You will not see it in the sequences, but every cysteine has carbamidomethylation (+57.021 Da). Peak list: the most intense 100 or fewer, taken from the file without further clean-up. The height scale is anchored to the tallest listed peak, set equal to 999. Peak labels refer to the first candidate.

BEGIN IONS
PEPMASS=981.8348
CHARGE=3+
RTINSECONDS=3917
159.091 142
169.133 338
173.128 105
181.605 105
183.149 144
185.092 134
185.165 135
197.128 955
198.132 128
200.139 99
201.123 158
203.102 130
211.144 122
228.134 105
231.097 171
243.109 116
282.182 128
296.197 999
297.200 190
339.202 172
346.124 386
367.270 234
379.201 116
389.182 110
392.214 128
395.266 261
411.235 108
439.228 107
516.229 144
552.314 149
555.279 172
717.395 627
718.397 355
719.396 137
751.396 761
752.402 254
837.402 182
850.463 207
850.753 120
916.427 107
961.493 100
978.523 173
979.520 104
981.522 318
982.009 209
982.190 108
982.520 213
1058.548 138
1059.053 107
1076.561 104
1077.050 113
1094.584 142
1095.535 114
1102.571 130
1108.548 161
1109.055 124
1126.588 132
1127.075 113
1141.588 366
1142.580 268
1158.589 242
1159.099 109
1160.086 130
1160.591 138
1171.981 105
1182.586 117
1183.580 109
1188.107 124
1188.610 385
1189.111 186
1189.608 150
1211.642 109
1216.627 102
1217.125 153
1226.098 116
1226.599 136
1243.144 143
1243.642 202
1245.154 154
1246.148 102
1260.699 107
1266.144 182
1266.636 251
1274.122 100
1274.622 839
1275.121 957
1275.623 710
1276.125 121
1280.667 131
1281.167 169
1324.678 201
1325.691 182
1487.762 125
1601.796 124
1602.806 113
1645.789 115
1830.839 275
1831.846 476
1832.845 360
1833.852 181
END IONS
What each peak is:
mz,ion
1487.762,y14
1601.796,y15 +N
1108.548,y21++
1243.144,y24++ +GIV
231.097,b2 +TE
346.124,b3 +D
516.229,b5 +IG
1260.699,y13-CH4SO
203.102,a2
1109.055,y21++ isotope
1243.642,y24++ isotope
1602.806,y15 isotope
Interpretation: TEDIGIVTAEEALNYGFSGVM[Oxidation]LRGSGIK
Probability: 0.90
Calculated monoisotopic mass: 2942.4695 Da
Backbone bonds with an ion: 7 of 27
Neutral mass: 2942.483 Da
Order not shown by the fragments: T1-E2, I6-V7, T8-L13, Y15-K28
Likely also present: VPVVPSACFVNTYTRSFIADPLQTMK [z=3] - b2 197.128, b3 296.197, y3 379.201, b4 395.266, y6 717.395

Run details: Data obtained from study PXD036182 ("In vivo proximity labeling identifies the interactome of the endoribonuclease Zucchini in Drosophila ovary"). This sample is of Drosophila melanogaster origin. Conditions of this sample: material: ovary; genotype: transgenic Zucchini-TurboID; treatment: bait: Zucchini-TurboID; extract: streptavidin-enriched biotinylated peptides. Digestion: trypsin. Instrument and fragmentation method: Orbitrap Eclipse, HCD.